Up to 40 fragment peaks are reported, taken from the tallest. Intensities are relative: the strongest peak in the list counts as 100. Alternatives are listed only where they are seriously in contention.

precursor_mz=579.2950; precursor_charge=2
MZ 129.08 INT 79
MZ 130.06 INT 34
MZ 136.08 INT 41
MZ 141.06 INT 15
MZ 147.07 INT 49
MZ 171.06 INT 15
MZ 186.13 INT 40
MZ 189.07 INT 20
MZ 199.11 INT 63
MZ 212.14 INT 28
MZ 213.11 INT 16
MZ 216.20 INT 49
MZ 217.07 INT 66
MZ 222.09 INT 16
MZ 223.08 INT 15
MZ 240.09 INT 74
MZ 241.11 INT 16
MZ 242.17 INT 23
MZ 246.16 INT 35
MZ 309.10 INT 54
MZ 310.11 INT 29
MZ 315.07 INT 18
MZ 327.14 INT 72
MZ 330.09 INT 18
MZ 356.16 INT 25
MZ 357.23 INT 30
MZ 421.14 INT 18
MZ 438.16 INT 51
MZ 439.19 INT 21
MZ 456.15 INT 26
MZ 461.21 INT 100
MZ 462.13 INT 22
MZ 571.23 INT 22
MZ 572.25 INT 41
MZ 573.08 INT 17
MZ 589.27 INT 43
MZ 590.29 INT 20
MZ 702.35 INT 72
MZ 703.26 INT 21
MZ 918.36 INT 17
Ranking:
- [Ammonia-loss]-QQSELQSQVK, probability 99%
Modifications: ammonia loss on the N-terminus
Molecular formula: C48H80N14O19
Matched intensity: 58%
Bond coverage: 7 of 9
Source protein: LIM zinc-binding domain-containing Nebulette (Nebl, Q9DC07)
Location: 76-85
Neutral mass: 1156.575 Da
Interpreted peaks: 129.08 is y1-H2O, 147.07 is y1, 212.14 is a2, 222.09 is b2-H2O, 240.09 is b2, 246.16 is y2, 309.10 is b3-H2O, 327.14 is b3, 356.16 is y3-H2O, 357.23 is y3-NH3, 438.16 is b4-H2O, 456.15 is b4, 461.21 is y4, 462.13 is y4+i, 589.27 is y5, 590.29 is y5+i, 702.35 is y6, 703.26 is y6+i, 918.36 is y8

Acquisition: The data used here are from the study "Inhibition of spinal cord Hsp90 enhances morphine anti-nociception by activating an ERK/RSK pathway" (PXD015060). Sample from Mus musculus. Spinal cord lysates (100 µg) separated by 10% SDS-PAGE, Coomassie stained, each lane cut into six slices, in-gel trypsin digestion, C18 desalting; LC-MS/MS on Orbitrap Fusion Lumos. Conditions of this sample: material: spinal cord lysate; extract: SDS-PAGE gel slice, in-gel trypsin digest. The spectra were recorded on Orbitrap Fusion Lumos. The fragment scans are low resolution (about ±0.5 m/z).